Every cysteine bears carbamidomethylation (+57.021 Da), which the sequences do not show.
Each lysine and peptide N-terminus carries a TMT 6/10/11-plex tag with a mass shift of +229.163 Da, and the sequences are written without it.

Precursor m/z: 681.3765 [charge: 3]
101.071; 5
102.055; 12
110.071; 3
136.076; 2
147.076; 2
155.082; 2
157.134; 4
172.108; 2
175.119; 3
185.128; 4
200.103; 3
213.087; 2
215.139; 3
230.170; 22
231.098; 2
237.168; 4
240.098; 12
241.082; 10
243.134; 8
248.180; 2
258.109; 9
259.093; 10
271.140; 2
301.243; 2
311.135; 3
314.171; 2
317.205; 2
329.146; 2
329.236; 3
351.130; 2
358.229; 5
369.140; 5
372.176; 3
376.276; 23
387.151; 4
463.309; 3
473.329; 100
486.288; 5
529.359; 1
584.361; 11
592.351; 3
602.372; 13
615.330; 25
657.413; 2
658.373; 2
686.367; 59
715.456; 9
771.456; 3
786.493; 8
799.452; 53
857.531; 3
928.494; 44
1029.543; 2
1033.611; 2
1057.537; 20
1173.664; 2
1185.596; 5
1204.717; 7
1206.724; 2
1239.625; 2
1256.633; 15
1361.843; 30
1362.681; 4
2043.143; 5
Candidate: QQEALEEQAALEPK
ID confidence: almost certain, 99%
Also possible: none
PTMs: only the fixed ones
Calculated monoisotopic mass: 2041.1097 Da
Error: -1.0 ppm
Matched intensity: 86%
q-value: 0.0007
Species: Homo sapiens
Observed mass: 2041.108 Da
Order taken from the database: none
Matched peaks: 101.07 = immonium Q, 102.06 = immonium E, 157.13 = internal AL-CO, 172.11 = internal QA-CO, 185.13 = internal AL, 200.10 = internal QA, 215.14 = internal LE-CO, 230.17 = cleaved tag, 231.10 = internal EE-CO, 237.17 = y2^2, 240.10 = internal QE-H2O, 241.08 = internal EE-H2O, 243.13 = internal LE, 258.11 = internal QE, 259.09 = internal EE, 271.14 = internal QAA, 311.14 = internal QEA-H2O, 314.17 = internal EAL, 329.15 = internal QEA, 358.23 = b1, 369.14 = internal EEQ-H2O, 372.18 = internal LEE, 376.28 = y1, 387.15 = internal EEQ, 473.33 = y2, 486.29 = b2, 584.36 = y3-H2O, 602.37 = y3, 615.33 = b3, 658.37 = a4, 686.37 = b4, 715.46 = y4, 771.46 = a5, 786.49 = y5, 799.45 = b5, 857.53 = y6, 928.49 = b6, 1029.54 = a7, 1057.54 = b7, 1185.60 = b8, 1256.63 = b9

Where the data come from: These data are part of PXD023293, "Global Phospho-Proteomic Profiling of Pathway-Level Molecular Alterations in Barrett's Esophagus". The biological source of the sample is Homo sapiens. Recorded for this sample: material: esophageal biopsy; multiplexed: Barrett's esophagus, paired adjacent normal and non-Barrett's control biopsies. Enzymatic digestion was performed using trypsin. The spectra were recorded on Q Exactive HF-X. Multiply charged fragments may be listed at their singly charged m/z, since the data were charge-deconvoluted.